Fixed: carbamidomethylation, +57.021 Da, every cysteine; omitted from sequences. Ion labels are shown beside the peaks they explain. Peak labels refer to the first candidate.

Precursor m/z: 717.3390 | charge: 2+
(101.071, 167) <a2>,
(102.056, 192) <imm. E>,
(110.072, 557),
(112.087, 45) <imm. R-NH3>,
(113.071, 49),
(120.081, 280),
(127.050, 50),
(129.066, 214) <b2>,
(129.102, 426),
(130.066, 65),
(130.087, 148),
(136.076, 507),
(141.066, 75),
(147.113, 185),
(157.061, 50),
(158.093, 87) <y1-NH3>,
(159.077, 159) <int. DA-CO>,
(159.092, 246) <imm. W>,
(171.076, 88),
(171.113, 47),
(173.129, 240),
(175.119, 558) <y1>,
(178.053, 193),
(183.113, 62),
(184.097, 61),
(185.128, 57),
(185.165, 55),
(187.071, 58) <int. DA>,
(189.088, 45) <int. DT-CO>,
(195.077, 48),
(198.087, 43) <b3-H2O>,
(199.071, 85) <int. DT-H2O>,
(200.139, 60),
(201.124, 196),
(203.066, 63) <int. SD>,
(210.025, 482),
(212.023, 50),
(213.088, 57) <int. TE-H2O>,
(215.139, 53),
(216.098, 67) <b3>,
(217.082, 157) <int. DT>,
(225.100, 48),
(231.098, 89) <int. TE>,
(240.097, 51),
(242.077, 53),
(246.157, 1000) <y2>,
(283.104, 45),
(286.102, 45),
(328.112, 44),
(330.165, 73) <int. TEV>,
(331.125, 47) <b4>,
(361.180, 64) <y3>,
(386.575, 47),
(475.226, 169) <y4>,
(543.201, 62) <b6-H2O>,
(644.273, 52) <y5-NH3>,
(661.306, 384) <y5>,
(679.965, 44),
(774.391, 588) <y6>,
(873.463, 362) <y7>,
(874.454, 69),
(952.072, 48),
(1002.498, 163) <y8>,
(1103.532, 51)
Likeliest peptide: AGSDTEVLWNDAR
Confidence: 99%
Also possible: nothing close
Modified residues: none
Calculated mass: 1432.6583 Da
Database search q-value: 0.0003
Neutral mass: 1432.663 Da

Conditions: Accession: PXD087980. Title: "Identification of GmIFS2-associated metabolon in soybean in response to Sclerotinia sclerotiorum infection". Source organism: Glycine max. Peptides were produced with trypsin as the protease. Spectra from Q Exactive.